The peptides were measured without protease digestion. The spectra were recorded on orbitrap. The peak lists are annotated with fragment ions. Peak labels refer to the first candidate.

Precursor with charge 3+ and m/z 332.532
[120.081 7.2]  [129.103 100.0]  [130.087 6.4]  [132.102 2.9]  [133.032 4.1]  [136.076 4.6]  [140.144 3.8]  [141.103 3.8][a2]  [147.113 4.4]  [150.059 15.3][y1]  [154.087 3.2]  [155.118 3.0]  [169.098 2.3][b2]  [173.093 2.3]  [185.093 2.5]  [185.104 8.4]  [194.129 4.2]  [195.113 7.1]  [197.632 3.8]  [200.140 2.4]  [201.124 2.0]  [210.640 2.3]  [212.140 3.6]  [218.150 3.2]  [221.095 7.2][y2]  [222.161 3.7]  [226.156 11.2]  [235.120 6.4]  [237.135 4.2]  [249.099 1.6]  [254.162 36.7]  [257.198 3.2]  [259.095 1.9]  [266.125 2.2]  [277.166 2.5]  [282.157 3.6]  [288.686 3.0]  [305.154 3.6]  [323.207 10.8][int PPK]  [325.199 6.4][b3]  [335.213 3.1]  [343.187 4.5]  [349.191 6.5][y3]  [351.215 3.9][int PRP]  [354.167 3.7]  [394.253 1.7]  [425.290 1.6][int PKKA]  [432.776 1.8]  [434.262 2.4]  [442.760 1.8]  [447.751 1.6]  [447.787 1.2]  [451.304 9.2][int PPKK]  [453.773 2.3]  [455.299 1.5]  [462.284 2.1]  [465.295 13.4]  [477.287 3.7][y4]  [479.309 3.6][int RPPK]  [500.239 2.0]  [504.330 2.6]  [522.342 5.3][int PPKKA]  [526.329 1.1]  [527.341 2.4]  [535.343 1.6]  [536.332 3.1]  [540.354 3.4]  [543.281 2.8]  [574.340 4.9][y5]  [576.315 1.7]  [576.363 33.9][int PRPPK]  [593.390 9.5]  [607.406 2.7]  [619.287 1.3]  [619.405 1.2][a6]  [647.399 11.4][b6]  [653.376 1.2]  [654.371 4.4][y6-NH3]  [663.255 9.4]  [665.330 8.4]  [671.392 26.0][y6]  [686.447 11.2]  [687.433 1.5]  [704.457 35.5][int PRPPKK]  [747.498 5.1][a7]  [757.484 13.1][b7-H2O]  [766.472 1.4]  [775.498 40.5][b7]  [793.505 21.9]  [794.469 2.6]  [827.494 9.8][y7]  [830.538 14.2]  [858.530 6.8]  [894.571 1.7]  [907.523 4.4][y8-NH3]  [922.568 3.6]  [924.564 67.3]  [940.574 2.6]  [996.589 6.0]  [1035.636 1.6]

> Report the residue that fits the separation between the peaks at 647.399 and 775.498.
The spacing of 128.099 matches lysine (K), whose residue mass is 128.095.

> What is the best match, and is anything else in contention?
APRPPKKAM
How sure: near certain, 99%
Other possibilities: none close